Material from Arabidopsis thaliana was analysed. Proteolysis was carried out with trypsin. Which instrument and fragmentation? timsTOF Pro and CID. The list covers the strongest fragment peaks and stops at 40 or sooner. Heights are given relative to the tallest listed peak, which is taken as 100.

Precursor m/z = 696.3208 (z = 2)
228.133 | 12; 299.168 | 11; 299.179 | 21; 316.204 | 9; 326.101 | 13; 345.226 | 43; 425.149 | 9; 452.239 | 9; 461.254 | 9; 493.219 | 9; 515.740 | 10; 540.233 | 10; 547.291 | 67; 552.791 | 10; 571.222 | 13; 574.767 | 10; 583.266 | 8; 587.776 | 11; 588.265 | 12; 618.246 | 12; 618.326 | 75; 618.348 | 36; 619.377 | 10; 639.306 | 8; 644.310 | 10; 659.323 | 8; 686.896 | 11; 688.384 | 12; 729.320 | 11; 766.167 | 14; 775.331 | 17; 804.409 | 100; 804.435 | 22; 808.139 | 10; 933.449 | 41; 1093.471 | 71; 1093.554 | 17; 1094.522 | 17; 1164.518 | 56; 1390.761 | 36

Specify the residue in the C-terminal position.
It is arginine (R).

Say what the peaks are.
  345.226 y3+
  547.291 y5+
  618.326 y6+
  804.409 y7+
  933.449 y8+
  1093.471 y9+
  1164.518 y10+
  639.306 y11++
  228.133 b2+
  299.168 b3+
  571.222 b5-NH3+

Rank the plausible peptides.
NLAC[Carbamidomethyl]EWASDGIR (prob. 0.99)

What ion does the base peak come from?
What appears at m/z 804.409 is y7+, namely the last 7 residues (WASDGIR), charge 1+.

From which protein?
Tropinone reductase homolog At1g07440 (At1g07440, P0DKI3), residues 177 to 188.